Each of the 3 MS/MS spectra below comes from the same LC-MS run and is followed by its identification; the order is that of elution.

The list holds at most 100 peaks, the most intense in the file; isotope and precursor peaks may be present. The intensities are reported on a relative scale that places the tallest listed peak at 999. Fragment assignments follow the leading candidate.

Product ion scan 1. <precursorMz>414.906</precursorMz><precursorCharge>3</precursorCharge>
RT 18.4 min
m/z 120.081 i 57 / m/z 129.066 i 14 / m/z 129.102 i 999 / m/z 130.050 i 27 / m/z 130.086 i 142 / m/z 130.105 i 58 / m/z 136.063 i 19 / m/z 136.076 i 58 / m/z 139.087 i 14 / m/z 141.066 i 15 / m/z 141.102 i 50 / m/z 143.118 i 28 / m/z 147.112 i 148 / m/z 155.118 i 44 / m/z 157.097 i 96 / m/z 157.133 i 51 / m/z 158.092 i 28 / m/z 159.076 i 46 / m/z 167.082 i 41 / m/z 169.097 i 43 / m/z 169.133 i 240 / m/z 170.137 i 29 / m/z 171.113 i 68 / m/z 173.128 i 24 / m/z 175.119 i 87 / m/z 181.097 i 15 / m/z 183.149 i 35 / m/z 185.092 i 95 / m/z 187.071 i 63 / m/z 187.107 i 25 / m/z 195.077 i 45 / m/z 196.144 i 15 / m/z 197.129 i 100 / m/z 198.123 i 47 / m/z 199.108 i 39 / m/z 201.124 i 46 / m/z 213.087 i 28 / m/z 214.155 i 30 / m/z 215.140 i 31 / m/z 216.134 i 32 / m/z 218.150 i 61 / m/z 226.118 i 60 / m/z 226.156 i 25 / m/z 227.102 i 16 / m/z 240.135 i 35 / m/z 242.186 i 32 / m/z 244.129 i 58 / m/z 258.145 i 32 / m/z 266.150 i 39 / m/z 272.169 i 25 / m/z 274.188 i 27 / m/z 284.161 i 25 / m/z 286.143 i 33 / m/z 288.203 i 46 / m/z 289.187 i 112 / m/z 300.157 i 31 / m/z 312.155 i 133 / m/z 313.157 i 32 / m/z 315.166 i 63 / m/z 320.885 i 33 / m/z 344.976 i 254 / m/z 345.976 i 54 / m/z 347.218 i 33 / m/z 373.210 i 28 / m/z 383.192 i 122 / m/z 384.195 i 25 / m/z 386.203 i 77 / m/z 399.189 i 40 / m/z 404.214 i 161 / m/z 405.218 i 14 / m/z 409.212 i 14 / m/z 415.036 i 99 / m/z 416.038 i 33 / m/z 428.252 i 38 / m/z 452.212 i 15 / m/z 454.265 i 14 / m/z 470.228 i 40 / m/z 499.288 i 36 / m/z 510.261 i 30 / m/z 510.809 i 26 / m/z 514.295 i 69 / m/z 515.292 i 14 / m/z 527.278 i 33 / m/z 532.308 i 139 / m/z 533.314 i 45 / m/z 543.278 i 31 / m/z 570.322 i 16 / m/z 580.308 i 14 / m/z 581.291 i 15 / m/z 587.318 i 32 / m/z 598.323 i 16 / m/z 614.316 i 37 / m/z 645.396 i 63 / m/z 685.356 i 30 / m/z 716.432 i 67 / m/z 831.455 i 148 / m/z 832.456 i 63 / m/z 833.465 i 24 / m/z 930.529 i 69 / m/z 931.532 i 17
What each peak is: 129.10 is y1-H2O+ | 130.09 is y1-NH3+ | 130.11 is y1-H2O+ isotope | 147.11 is y1+ | 157.10 is b3++ | 198.12 is b2-H2O+ | 199.11 is b2-NH3+ | 201.12 is y2-NH3+ | 216.13 is b2+ | 218.15 is y2+ | 258.15 is y5-NH3++ | 266.15 is int. SPV-H2O | 284.16 is int. SPV | 289.19 is y3+ | 300.16 is int. DAI | 312.16 is int. PVD | 313.16 is int. PVD isotope | 315.17 is int. KDA | 383.19 is int. PVDA | 384.20 is int. PVDA isotope | 386.20 is y4-H2O+ | 399.19 is int. SPVD | 404.21 is y4+ | 405.22 is y4+ isotope | 428.25 is int. DAIK | 499.29 is a5+ | 510.26 is b5-NH3+ | 514.30 is y10++ | 527.28 is b5+ | 532.31 is y5+ | 533.31 is y5+ isotope | 570.32 is a6+ | 580.31 is b6-H2O+ | 581.29 is b6-NH3+ | 598.32 is b6+ | 645.40 is y6+ | 716.43 is y7+ | 831.46 is y8+ | 832.46 is y8+ isotope | 833.47 is y8+ 2nd isotope | 930.53 is y9+ | 931.53 is y9+ isotope
Suggested sequence: KSPVDAIKDAAK (99%)

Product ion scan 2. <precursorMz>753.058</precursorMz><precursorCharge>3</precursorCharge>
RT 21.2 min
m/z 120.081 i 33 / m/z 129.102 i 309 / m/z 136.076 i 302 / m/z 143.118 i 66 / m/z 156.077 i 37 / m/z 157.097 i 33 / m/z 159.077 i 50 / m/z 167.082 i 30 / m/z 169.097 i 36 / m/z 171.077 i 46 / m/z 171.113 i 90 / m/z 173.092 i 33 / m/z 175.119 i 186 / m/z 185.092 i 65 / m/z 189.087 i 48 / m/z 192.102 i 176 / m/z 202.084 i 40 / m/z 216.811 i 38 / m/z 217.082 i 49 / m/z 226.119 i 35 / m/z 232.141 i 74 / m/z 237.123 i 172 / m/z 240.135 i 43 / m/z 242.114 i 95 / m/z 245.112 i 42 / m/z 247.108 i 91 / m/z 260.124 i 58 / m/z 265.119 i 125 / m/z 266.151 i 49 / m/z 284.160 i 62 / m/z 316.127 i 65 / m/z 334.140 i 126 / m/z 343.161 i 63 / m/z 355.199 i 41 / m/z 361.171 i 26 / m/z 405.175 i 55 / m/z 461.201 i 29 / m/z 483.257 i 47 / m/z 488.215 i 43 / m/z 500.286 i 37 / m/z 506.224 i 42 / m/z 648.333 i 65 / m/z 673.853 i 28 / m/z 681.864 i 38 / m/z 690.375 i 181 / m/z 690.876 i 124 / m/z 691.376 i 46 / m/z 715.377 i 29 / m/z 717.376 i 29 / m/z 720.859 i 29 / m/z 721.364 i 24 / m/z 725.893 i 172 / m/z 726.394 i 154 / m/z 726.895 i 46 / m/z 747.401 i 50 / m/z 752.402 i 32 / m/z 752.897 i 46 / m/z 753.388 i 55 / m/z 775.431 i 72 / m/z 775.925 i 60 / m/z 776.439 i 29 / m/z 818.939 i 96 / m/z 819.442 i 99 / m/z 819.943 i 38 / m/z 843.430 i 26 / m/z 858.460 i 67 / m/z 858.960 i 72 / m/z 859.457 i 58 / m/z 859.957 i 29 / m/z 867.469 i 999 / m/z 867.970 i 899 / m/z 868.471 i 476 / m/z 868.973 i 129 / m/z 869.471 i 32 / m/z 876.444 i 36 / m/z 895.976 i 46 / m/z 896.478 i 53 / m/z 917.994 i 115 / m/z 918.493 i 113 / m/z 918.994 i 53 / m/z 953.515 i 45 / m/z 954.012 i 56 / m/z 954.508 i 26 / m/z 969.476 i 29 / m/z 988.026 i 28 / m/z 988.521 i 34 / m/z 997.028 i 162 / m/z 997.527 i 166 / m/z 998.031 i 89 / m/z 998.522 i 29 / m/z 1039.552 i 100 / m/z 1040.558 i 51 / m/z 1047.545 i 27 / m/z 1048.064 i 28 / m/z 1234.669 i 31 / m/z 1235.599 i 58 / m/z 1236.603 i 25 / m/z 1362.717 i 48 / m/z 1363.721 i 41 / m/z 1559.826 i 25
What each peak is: 136.08 is Y immonium | 143.12 is int. VA-CO | 157.10 is int. PS-CO | 159.08 is int. SA | 167.08 is int. PS-H2O | 169.10 is int. AP | 171.08 is int. TS-H2O | 171.11 is int. VA | 173.09 is int. AT | 175.12 is y1+ | 185.09 is int. PS | 189.09 is int. TS | 226.12 is int. GAP | 237.12 is a2+ | 242.11 is int. TSA-H2O | 247.11 is b2-H2O+ | 260.12 is int. TSA | 265.12 is b2+ | 266.15 is int. PSV-H2O | 284.16 is int. PSV | 334.14 is b3-H2O+ | 355.20 is int. PSVA | 361.17 is int. TSAT | 405.18 is b4-H2O+ | 483.26 is y4-NH3+ | 500.29 is y4+ | 506.22 is b5-H2O+ | 681.86 is y13-NH3++ | 690.38 is y13++ | 690.88 is y13++ isotope | 691.38 is y13++ 2nd isotope | 715.38 is y7+ | 717.38 is y14-NH3++ | 725.89 is y14++ | 726.39 is y14++ isotope | 726.90 is y14++ 2nd isotope | 775.43 is y15++ | 818.94 is y16++ | 819.44 is y16++ isotope | 819.94 is y16++ 2nd isotope | 843.43 is y8+ | 858.46 is y17-H2O++ | 858.96 is y17-H2O++ isotope | 859.46 is y17-H2O++ 2nd isotope | 859.96 is y17-H2O++ 3rd isotope | 867.47 is y17++ | 867.97 is y17++ isotope | 868.47 is y17++ 2nd isotope | 868.97 is y17++ 3rd isotope | 917.99 is y18++ | 918.49 is y18++ isotope | 918.99 is y18++ 2nd isotope | 953.52 is y19++ | 954.01 is y19++ isotope | 954.51 is y19++ 2nd isotope | 988.03 is y20-H2O++ | 988.52 is y20-H2O++ isotope | 997.03 is y20++ | 997.53 is y20++ isotope | 998.03 is y20++ 2nd isotope | 1039.55 is y10+ | 1040.56 is y10+ isotope | 1047.55 is y21++ | 1362.72 is y13-NH3+ | 1363.72 is y13-NH3+ isotope
Suggested sequence: YTSATPSVAPSRPVQSGAPVER (99%)

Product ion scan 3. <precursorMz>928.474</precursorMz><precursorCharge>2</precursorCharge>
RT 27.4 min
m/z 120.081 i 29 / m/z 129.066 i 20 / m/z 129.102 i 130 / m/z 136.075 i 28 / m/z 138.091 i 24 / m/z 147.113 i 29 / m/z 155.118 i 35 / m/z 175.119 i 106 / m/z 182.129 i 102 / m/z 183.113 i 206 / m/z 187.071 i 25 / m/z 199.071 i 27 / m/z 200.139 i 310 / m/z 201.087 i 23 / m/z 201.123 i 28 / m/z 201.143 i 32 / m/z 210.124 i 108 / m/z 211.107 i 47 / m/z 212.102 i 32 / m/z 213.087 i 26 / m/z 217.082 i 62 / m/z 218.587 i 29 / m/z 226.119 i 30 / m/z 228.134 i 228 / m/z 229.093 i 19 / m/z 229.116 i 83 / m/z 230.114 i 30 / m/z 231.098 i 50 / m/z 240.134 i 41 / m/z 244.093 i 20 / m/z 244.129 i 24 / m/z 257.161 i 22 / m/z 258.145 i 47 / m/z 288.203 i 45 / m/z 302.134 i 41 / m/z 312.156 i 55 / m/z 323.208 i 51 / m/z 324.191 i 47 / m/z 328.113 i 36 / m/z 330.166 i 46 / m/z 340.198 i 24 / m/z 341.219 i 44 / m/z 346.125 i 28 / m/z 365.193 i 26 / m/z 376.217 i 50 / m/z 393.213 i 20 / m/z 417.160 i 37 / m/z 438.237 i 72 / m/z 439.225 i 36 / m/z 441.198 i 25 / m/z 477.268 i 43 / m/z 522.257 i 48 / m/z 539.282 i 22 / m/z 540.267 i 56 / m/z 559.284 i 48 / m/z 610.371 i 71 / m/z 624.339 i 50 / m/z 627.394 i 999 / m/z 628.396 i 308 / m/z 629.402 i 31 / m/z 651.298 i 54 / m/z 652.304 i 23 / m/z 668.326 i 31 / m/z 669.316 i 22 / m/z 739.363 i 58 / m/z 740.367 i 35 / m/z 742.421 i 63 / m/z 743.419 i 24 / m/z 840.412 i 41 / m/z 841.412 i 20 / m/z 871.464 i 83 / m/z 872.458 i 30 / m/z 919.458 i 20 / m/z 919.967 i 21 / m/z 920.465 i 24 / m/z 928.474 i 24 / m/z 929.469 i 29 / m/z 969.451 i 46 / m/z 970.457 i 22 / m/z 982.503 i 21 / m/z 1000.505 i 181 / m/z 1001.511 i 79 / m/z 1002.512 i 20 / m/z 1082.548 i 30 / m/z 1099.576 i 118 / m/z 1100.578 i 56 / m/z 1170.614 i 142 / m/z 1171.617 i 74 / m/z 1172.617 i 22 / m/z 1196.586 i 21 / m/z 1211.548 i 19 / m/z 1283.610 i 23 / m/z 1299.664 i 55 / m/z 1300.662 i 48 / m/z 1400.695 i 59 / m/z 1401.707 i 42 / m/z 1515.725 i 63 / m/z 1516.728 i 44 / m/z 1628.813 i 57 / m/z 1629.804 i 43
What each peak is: 175.12 is y1+ | 199.07 is int. DT-H2O | 200.14 is a2+ | 201.09 is int. EA | 201.12 is int. LD-CO | 201.14 is a2+ isotope | 210.12 is b2-H2O+ | 211.11 is b2-NH3+ | 212.10 is int. PN | 213.09 is int. DP | 217.08 is int. DT | 228.13 is b2+ | 229.12 is int. LD | 231.10 is int. TE | 288.20 is y2+ | 302.13 is int. TEA | 312.16 is int. LDT-H2O | 323.21 is b3-H2O+ | 324.19 is b3-NH3+ | 328.11 is int. DTE-H2O | 330.17 is int. LDT | 340.20 is int. PNK | 341.22 is b3+ | 346.13 is int. DTE | 417.16 is int. DTEA | 438.24 is b4-H2O+ | 539.28 is b5-H2O+ | 540.27 is b5-NH3+ | 610.37 is y5-NH3+ | 627.39 is y5+ | 628.40 is y5+ isotope | 629.40 is y5+ 2nd isotope | 668.33 is b6-H2O+ | 669.32 is b6-NH3+ | 739.36 is b7-H2O+ | 740.37 is b7-H2O+ isotope | 742.42 is y6+ | 743.42 is y6+ isotope | 871.46 is y7+ | 928.47 is prec++ | 982.50 is y8-H2O+ | 1000.51 is y8+ | 1001.51 is y8+ isotope | 1002.51 is y8+ 2nd isotope | 1082.55 is y9-NH3+ | 1099.58 is y9+ | 1100.58 is y9+ isotope | 1170.61 is y10+ | 1171.62 is y10+ isotope | 1172.62 is y10+ 2nd isotope | 1211.55 is b11-H2O+ | 1299.66 is y11+ | 1300.66 is y11+ isotope | 1400.70 is y12+ | 1401.71 is y12+ isotope | 1515.73 is y13+ | 1516.73 is y13+ isotope | 1628.81 is y14+ | 1629.80 is y14+ isotope
Suggested sequence: QVLDTEAVEEDPNKLR (99%)

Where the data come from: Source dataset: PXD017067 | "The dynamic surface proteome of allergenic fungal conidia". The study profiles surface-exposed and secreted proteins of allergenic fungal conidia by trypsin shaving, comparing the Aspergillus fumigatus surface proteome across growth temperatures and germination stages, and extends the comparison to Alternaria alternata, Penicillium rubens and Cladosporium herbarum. Conditions of this sample: organism: Alternaria alternata; material: resting conidia. Proteins were cut into peptides with trypsin. Run on Q Exactive.